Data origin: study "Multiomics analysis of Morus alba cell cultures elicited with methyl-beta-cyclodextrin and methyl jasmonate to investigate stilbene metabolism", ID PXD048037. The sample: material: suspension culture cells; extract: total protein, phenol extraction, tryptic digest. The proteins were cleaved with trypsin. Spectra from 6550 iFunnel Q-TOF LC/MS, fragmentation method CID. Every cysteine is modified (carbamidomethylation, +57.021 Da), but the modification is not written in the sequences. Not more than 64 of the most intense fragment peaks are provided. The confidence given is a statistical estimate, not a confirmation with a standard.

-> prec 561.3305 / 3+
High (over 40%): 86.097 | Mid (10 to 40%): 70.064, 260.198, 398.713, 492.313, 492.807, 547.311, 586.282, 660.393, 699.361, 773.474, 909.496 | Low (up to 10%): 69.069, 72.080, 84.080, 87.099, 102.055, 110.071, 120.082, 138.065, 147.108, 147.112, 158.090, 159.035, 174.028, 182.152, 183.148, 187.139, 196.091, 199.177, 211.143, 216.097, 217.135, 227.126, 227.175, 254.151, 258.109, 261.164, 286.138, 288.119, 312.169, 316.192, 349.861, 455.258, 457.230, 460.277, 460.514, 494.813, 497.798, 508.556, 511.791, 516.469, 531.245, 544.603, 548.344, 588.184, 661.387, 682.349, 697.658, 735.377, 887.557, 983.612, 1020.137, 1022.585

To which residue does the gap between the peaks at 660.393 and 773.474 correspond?
The match is leucine or isoleucine (L/I): gap 113.081, residue mass 113.084.

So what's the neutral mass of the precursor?
1680.970 Da. Working: subtract the proton mass 1.00728 from the m/z, then multiply by 3.

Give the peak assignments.
  147.11 y1
  260.20 y2
  460.28 y4
  547.31 y5
  660.39 y6
  773.47 y7
  983.61 y9
  492.31 y9^2
  586.28 b5
  699.36 b6
  398.71 b7^2
  909.50 b8
  455.26 b8^2
  1022.59 b9
  511.79 b9^2
  682.35 b6-NH3
  183.15 internal LP-CO
  211.14 internal LP
  227.18 internal LI
  258.11 internal EQ
  288.12 internal SAE
  70.06 P immonium
  84.08 K-NH3 immonium
  86.10 L/I immonium
  102.06 E immonium
  87.10 L/I immonium isotope

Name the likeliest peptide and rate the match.
KAEQELPLILSAELK, probability 99%

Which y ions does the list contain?
y1, y2, y4, y5, y6, y7 and y9.

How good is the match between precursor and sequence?
m/z calculated: 561.3293. Resulting error: +2.1 ppm.

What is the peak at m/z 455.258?
m/z 455.258 is b8^2: the first 8 residues (KAEQELPL), charge 2+.

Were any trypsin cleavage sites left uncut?
missed=1; after K1.